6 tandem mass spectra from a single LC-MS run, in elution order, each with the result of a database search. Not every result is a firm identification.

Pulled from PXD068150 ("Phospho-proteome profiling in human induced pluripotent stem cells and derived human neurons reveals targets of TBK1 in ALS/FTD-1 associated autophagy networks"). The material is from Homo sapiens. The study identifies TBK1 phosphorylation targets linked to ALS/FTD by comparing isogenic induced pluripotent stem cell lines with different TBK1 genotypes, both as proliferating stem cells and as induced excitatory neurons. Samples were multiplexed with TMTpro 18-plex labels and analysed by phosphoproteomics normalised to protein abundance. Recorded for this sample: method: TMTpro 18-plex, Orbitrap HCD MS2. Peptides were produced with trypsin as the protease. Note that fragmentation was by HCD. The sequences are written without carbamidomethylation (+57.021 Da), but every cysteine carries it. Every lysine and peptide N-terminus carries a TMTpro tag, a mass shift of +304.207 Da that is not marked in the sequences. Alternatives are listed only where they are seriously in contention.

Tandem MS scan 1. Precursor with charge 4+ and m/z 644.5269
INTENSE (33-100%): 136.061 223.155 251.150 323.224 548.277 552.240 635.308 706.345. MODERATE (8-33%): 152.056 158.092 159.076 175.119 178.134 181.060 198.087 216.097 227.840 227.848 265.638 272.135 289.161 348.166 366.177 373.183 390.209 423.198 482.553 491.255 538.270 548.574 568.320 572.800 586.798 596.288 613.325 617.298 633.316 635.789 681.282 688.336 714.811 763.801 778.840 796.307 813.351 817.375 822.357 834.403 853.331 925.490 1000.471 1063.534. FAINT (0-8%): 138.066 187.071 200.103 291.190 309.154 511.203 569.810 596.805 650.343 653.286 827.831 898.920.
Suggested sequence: HLDGEEDGS[Phospho]SDQSQASGTTGGR - 45% / HLDGEEDGSS[Phospho]DQSQASGTTGGR - 45%
The doubt is over which residue is modified.
Source protein: Melanoma-associated antigen D2 (MAGED2, Q9UNF1)
Peak assignments, taking the likeliest candidate: y1+ 175.119, y3+ 289.161, y4+ 390.209, y5+ 491.255, y6+ 548.277, y7+ 635.308, y8+ 706.345, y9+ 834.403, b11++ 763.801, b12++ 827.831, y1-NH3+ 158.092, y3-NH3+ 272.135, y4-NH3+ 373.183, y6-H2O++ 265.638, y7-H2O+ 617.298, y7-H2O++ 309.154, y8-H2O+ 688.336, y9-NH3+ 817.375, b11-H3PO4++ 714.811, b12-H3PO4++ 778.840, b13-H3PO4++ 822.357, internal ASG-H2O 198.087, internal ASG 216.097

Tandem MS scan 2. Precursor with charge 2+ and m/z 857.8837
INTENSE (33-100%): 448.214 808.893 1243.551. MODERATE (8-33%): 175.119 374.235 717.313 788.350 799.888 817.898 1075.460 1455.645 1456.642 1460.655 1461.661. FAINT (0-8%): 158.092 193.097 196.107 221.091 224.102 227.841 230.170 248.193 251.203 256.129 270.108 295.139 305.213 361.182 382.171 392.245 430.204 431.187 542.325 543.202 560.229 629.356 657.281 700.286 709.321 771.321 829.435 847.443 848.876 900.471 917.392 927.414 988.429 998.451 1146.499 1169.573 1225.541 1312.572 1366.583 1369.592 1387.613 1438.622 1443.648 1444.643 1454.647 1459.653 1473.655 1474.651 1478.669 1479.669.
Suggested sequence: S[Phospho]PASAEAPGDSGER - 99%
PTMs: phosphorylation on S1; Calculated monoisotopic mass: 1713.7532 Da; Bonds covered: 10 of 13; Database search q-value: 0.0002; Source protein: Zinc finger protein 511 (ZNF511, Q8NB15)
Peak assignments: y1+ 175.119, y3+ 361.182, y4+ 448.214, y7+ 717.313, y8+ 788.350, y9+ 917.392, y10+ 988.429, y11+ 1075.460, y12+ 1146.499, y13+ 1243.551, b6+ 927.414, b7+ 998.451, y1-NH3+ 158.092, y4-H2O+ 430.204, y4-NH3+ 431.187, y7-NH3+ 700.286, y8-NH3+ 771.321, y13-H2O+ 1225.541, b3-H3PO4+ 542.325, b4-H3PO4+ 629.356, b4-H2O+ 709.321, b6-H3PO4+ 829.435, b7-H3PO4+ 900.471, b10-H3PO4+ 1169.573, p-H3PO4++ 808.893, p-H2O++ 848.876, internal PAS 256.129, internal PGD 270.108, internal PGDSGE 543.202, whole tag 305.213

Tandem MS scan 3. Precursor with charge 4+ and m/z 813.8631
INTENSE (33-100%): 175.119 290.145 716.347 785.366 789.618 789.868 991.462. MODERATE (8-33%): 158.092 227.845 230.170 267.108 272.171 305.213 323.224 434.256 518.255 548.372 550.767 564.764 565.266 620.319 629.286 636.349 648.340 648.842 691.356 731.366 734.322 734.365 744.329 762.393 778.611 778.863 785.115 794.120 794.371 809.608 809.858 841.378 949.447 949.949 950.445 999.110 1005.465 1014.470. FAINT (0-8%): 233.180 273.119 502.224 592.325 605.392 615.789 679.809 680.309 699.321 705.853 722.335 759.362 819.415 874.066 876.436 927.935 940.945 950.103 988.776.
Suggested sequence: EGEAAGGDHETESTS[Phospho]DKETDIDDR - 45% / EGEAAGGDHETES[Phospho]TSDKETDIDDR - 40% / EGEAAGGDHETEST[Phospho]SDKETDIDDR - 15%
The doubt is over which residue is modified.
Source protein: Phosphatidate cytidylyltransferase 1 (CDS1, Q92903)
Peak assignments, taking the likeliest candidate: y1+ 175.119, y2+ 290.145, y4+ 518.255, y8++ 648.340, y9++ 705.853, b1+ 434.256, b3+ 620.319, b4+ 691.356, b5+ 762.393, b6+ 819.415, b7+ 876.436, b8+ 991.462, b9++ 564.764, b10++ 629.286, b11++ 679.809, b12++ 744.329, y1-NH3+ 158.092, y2-NH3+ 273.119, y14-H3PO4++ 949.447, a3+ 592.325, p-NH3++++ 809.608, whole tag 305.213, b9++ M+1 565.266, y8++ M+1 648.842, b11++ M+1 680.309, p-NH3++++ M+1 809.858, y14-H3PO4++ M+1 949.949, y14-H3PO4++ M+2 950.445

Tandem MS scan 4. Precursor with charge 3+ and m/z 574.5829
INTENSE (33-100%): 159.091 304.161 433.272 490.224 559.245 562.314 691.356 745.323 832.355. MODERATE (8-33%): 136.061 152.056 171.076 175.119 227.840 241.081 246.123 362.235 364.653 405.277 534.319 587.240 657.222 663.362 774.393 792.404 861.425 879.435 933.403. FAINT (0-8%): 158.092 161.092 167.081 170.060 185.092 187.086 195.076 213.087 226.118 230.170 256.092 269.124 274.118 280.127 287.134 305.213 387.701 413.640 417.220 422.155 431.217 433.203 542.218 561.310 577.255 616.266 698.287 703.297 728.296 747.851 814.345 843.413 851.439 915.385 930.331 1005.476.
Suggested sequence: GAEETSWS[Phospho]GEER - 99%
PTMs: phosphorylation on S8; Calculated monoisotopic mass: 1720.7266 Da; Bonds covered: 11 of 11; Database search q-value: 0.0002; Source protein: Splicing factor, arginine/serine-rich 19 (SCAF1, Q9H7N4)
Peak assignments: y1+ 175.119, y2+ 304.161, y3+ 433.203, y4+ 490.224, y5+ 657.222, y6++ 422.155, y7+ 930.331, b1+ 362.235, b2+ 433.272, b3+ 562.314, b4+ 691.356, b5+ 792.404, b6+ 879.435, y1-NH3+ 158.092, y2-NH3+ 287.134, y5-H3PO4+ 559.245, y5-H3PO4++ 280.127, y6-H3PO4+ 745.323, y6-NH3++ 413.640, y7-H3PO4+ 832.355, y8-H3PO4+ 933.403, b5-H2O+ 774.393, b6-H2O+ 861.425, a2+ 405.277, a3+ 534.319, a4+ 663.362, a6+ 851.439, internal SW-CO 246.123, internal SW 274.118, imm. W 159.091, whole tag 305.213

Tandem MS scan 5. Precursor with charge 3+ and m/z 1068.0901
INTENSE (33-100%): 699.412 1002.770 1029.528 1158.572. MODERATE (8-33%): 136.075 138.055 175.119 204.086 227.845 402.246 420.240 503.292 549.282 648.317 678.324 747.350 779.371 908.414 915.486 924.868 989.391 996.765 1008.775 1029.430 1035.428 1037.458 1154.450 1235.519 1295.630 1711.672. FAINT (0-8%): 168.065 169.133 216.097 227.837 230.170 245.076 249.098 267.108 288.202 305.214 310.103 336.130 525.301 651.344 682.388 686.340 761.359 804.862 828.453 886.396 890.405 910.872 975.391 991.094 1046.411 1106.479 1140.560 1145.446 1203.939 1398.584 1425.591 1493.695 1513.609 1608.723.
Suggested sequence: DEETEES[Phospho]EYDS[Phospho]EHENSEPVTNIR - 99%
PTMs: phosphorylation on S7 and phosphorylation on S11; Calculated monoisotopic mass: 3201.2509 Da; Bonds covered: 16 of 22; Source protein: Pericentriolar material 1 protein (PCM1, Q15154)
Peak assignments: y1+ 175.119, y2+ 288.202, y3+ 402.246, y4+ 503.292, y6+ 699.412, y7+ 828.453, y8+ 915.486, y9+ 1029.528, y10+ 1158.572, y11+ 1295.630, y11++ 648.317, b1+ 420.240, b2+ 549.282, b3+ 678.324, b4+ 779.371, b5+ 908.414, b6+ 1037.458, y6-NH3+ 682.388, y10-H2O+ 1140.560, y13-H3PO4+ 1493.695, y13-H3PO4++ 747.350, y14-H3PO4+ 1608.723, y14-H3PO4++ 804.862, y15-H3PO4++ 886.396, y19-NH3++ 1203.939, b4-H2O+ 761.359, b5-H2O+ 890.405, b7-H3PO4+ 1106.479, b8-H3PO4+ 1235.519, b9-H3PO4+ 1398.584, b10-H3PO4+ 1513.609, p-H3PO4+++ 1035.428, internal TN 216.097, internal EH-H2O 249.098, internal EH 267.108, internal PVTNI 525.301, imm. Y 136.075, whole tag 305.214

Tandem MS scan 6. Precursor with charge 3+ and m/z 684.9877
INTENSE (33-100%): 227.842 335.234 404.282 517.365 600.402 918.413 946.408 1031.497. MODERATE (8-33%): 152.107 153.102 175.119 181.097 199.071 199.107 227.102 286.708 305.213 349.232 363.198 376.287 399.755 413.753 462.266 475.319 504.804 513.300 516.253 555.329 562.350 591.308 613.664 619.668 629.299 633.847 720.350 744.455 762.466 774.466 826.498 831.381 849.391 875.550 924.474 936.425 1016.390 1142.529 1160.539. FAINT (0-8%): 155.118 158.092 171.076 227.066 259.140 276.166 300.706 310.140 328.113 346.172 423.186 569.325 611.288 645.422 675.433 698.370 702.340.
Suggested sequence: VLT[Phospho]PELS[Phospho]EEEVSTR - 99%
PTMs: phosphorylation on T3 and phosphorylation on S7; Calculated monoisotopic mass: 2051.9390 Da; Bonds covered: 11 of 13; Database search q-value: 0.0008; Source protein: SH3 domain-containing protein 21 (SH3D21, A4FU49)
Peak assignments: y1+ 175.119, y2+ 276.166, y3+ 363.198, y4+ 462.266, y5+ 591.308, y6+ 720.350, y7+ 849.391, y8+ 1016.390, b1+ 404.282, b2+ 517.365, b5+ 924.474, y1-NH3+ 158.092, y2-NH3+ 259.140, y3-NH3+ 346.172, y6-H2O+ 702.340, y7-H2O+ 831.381, y8-H3PO4+ 918.413, y9-H3PO4+ 1031.497, y9-H3PO4++ 516.253, y10-H3PO4+ 1160.539, y11-H3PO4++ 629.299, b3-H3PO4+ 600.402, b5-H3PO4+ 826.498, a1+ 376.287, internal PE-CO 199.107, internal PE 227.102, whole tag 305.213